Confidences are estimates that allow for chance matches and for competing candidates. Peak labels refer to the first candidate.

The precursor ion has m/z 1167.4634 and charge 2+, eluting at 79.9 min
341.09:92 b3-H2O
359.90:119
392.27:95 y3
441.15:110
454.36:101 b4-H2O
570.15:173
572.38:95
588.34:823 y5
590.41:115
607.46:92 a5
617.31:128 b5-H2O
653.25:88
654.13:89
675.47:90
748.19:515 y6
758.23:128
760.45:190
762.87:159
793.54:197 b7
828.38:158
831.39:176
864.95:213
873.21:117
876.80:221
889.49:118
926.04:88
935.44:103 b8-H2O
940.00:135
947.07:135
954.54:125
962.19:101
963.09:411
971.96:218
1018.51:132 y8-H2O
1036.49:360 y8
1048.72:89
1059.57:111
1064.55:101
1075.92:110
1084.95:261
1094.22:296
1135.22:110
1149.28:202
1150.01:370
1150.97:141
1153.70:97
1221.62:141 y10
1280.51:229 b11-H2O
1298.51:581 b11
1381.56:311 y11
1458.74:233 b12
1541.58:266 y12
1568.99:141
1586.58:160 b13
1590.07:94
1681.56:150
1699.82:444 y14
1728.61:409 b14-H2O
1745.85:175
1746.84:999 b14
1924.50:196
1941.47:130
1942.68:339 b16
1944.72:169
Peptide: [Carbamidomethyl]-VTTLYGTC[Carbamidomethyl]C[Carbamidomethyl]GQC[Carbamidomethyl]QC[Carbamidomethyl]PVDEE (uncertain, 55%) or none of these (uncertain, 45%)

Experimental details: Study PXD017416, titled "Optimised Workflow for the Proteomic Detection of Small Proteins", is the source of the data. The analysed material came from Bacillus subtilis subsp. subtilis str. 168. Proteolysis: trypsin. Fragmentation by CID. Fragment tolerance: 0.5 m/z.